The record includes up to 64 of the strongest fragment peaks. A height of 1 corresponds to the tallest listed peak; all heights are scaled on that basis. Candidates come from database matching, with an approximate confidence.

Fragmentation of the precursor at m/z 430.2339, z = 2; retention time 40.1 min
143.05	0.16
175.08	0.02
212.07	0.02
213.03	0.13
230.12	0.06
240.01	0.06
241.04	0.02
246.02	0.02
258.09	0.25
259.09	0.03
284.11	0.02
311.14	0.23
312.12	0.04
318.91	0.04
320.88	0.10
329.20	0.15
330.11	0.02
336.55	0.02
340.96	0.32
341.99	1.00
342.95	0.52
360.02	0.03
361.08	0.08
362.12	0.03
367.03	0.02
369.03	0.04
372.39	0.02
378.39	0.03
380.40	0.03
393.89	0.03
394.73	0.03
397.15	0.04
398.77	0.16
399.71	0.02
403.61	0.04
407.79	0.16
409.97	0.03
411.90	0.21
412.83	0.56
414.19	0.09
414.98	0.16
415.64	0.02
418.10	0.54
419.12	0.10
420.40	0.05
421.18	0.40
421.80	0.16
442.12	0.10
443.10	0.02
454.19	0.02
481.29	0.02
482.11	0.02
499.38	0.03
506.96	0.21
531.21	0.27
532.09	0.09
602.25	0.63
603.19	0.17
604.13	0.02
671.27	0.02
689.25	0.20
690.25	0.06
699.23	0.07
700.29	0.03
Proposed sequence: [Carbamidomethyl]-LSALGGER
Certainty: 80%
Precursor neutral mass: 858.453 Da
Fragment annotation: y6+ = 602.25; y4+ = 418.10; precursor-H2O++ = 421.18; y5+ = 531.21; b2+ = 258.09; b3-H2O+ = 311.14; y7+ = 689.25; y6+ 13C = 603.19; a1+ = 143.05; b3+ = 329.20; y4+ 13C = 419.12; b4+ = 442.12; y5+ 13C = 532.09; a4+ = 414.19; y3+ = 361.08; a2+ = 230.12; y7+ 13C = 690.25; b2-H2O+ = 240.01; y3+ 13C = 362.12; y1+ = 175.08; b4+ 13C = 443.10

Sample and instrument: The origin of the sample is Pieris rapae rapae. Conditions of this sample: health: wild-caught adult male. Digestion: trypsin. Setup: Orbitrap Fusion Lumos, CID. Fragment tolerance: 0.5 m/z.